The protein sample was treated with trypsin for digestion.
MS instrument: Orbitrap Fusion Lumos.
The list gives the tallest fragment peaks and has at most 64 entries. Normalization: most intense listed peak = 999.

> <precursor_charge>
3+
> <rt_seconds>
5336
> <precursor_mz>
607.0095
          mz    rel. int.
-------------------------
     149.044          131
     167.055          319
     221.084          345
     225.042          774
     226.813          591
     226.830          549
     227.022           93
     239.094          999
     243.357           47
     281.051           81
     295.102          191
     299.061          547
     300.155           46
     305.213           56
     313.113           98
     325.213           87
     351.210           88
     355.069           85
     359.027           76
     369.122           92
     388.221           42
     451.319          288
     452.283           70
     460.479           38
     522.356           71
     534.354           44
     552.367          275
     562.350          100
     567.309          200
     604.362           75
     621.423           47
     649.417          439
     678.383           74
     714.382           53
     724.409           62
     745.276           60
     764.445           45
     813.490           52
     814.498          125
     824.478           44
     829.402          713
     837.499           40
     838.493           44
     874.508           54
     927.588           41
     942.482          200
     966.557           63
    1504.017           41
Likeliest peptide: [TMTpro]-FDFDLLDPTK[TMTpro] - 99%
PTMs: a TMTpro tag on the N-terminus and a TMTpro tag on K10
Theoretical neutral mass: 1818.0060 Da
Precursor neutral mass: 1818.007 Da
Residues the ladder does not order: none
Peak labels:
305.21	tag ion
325.21	y3++
451.32	y1
452.28	b1
534.35	y2-H2O
552.37	y2
567.31	b2
649.42	y3
714.38	b3
764.45	y4
829.40	b4
942.48	b5